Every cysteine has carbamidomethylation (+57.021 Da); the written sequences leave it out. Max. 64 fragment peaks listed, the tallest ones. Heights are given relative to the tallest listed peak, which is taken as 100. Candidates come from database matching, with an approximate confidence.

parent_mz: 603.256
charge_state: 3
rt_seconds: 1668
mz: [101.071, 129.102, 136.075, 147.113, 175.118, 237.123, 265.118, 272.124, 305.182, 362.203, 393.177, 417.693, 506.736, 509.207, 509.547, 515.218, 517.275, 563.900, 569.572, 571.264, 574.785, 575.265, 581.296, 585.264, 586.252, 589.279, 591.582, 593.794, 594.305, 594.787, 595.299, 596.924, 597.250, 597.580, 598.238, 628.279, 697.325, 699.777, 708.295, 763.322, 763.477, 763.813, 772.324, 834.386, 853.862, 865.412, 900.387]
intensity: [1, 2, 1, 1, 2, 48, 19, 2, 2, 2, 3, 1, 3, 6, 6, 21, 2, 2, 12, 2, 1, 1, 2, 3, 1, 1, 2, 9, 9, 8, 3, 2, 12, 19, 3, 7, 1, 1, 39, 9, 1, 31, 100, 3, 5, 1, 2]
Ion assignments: 175.12 -> y1, 595.30 -> y4, 362.20 -> y5++, 506.74 -> y7++, 571.26 -> y8++, 628.28 -> y9++, 708.30 -> y10++, 772.32 -> y11++, 515.22 -> y11+++, 853.86 -> y12++, 569.57 -> y12+++, 265.12 -> b2, 393.18 -> b3, 699.78 -> y10-NH3++, 763.32 -> y11-H2O++, 763.81 -> y11-NH3++, 237.12 -> a2, 597.25 -> parent-H2O+++, 597.58 -> parent-NH3+++, 101.07 -> imm(Q), 136.08 -> imm(Y)
Best candidate: TYQCNECEKSFWR
Match confidence: very strong, 99%
Monoisotopic mass: 1806.7454 Da | Bond coverage: 9 of 12 | Neutral mass: 1806.746 Da | Order not fixed by the main ion series: C7-E8, S10-W12

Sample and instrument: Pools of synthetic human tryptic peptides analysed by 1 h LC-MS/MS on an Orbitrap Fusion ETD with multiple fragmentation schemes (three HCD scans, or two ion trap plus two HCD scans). The sample: run type: standard. The peptide ions were fragmented by HCD. Origin: chemical peptide synthesis.